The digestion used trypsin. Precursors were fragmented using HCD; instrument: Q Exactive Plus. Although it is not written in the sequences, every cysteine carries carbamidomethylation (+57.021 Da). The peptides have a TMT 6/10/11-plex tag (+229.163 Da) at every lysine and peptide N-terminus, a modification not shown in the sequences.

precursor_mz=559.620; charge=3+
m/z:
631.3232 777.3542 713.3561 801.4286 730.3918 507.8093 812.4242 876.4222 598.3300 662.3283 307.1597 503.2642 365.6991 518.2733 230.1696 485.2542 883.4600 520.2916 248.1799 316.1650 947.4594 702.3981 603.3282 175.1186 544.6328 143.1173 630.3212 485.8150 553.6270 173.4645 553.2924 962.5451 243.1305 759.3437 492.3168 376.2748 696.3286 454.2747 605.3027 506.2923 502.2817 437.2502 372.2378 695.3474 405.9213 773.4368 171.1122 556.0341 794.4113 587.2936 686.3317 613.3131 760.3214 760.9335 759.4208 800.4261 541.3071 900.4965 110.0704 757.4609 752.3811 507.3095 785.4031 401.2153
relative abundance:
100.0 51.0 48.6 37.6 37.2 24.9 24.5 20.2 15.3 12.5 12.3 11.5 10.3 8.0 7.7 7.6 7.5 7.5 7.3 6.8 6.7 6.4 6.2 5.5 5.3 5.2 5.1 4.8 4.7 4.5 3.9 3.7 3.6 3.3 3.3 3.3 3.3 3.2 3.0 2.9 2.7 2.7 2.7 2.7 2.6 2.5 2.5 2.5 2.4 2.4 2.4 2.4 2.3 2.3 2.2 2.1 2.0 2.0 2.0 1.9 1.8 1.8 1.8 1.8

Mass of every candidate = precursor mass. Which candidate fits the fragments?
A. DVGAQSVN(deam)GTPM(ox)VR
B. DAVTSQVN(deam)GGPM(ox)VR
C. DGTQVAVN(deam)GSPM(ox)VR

C: DGTQVAVN(deam)GSPM(ox)VR. The counts of b and y ions that match are 2 for A, 3 for B and 12 for C.

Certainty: confident, 99%
Fragment assignments: {"143.12": "int. VA-CO", "171.11": "int. VA", "175.12": "y1", "230.17": "whole tag", "454.27": "y4-CH4SO", "485.25": "b3-H2O", "503.26": "b3", "518.27": "y4", "541.31": "y5-CH4SO", "587.29": "y5-H2O", "598.33": "y6-CH4SO", "603.33": "a4", "605.30": "y5", "613.31": "b4-H2O", "631.32": "b4", "662.33": "y6", "702.40": "a5", "713.36": "y7-CH4SO", "730.39": "b5", "759.34": "y7-H2O", "760.32": "y7-NH3", "773.44": "a6", "777.35": "y7", "801.43": "b6", "812.42": "y8-CH4SO", "876.42": "y8", "883.46": "y9-CH4SO", "900.50": "b7", "947.46": "y9"}